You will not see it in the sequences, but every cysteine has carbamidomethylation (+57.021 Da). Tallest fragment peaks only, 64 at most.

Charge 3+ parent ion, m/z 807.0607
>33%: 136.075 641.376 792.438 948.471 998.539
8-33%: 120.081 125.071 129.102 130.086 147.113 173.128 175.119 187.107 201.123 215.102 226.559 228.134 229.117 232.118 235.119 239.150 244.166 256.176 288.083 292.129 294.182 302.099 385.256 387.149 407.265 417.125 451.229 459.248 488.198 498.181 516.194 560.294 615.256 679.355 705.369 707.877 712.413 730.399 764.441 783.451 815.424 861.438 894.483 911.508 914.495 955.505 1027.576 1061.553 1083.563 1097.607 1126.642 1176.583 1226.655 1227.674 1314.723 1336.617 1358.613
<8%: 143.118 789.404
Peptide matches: {"VRPYYIYQCDLSMGLTHFR": 0.99}
Error: -0.4 ppm | Share of listed intensity explained: 32% | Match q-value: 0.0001 | Protein: L-lysine 2,3-aminomutase (Ferpe_0541, H9UAY6) | Taxon: Fervidobacterium pennivorans | Observed mass: 2418.160 Da
Peak assignments:
- b2-NH3 2+, 120.081
- immonium Y, 136.075
- y1, 175.119
- b2-NH3, 239.150
- b2, 256.176
- y3, 459.248
- y4, 560.294
- b5, 679.355
- y6, 730.399
- a6, 764.441
- b6, 792.438
- y7, 861.438
- y8, 948.471
- b7, 955.505
- y9, 1061.553
- b8, 1083.563
- y10, 1176.583
- y11, 1336.617
- b10, 1358.613
Further peaks fit a co-eluting peptide: VAGASTVIVSEVDPLR [z=2] - b3 228.134, y3 385.256, y7 815.424, y8 914.495, y9 1027.576, y10 1126.642, y12 1314.723

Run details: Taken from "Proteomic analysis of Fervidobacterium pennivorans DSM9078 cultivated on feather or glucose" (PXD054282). The sample was sourced from Fervidobacterium pennivorans DSM 9078. Recorded for this sample: strain: DSM 9078; genome: CP003260. For digestion, trypsin was used. Measured on Orbitrap Exploris 480.